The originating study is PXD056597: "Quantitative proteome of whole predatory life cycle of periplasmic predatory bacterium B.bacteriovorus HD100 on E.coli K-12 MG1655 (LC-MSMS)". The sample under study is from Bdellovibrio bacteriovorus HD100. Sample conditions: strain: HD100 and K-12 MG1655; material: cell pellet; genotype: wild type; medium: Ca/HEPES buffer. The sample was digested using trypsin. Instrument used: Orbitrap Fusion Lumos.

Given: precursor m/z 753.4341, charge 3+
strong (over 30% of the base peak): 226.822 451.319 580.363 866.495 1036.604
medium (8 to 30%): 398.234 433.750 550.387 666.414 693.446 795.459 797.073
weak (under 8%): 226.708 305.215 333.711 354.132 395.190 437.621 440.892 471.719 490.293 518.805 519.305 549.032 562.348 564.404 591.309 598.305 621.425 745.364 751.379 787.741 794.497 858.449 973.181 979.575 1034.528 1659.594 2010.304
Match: [TMTpro]-TLFEAIGIADETIEK[TMTpro] (fairly high)
Modified residues: a TMTpro tag on the N-terminus and a TMTpro tag on K15
Chemical formula: C90[13C]14H170N18[15N]4O32
Calculated mass: 2257.2703 Da
Bond coverage: 9 of 14
Stretches of unproven order: T1-F3, I8-E11
Annotation: y1 (451.319), b5 (866.495), y2 (580.363), b7 (1036.604), y3 (693.446), b4 (795.459), b3 (666.414), b6 (979.575), y4 (794.497), y2-H2O (562.348), tag ion (305.215)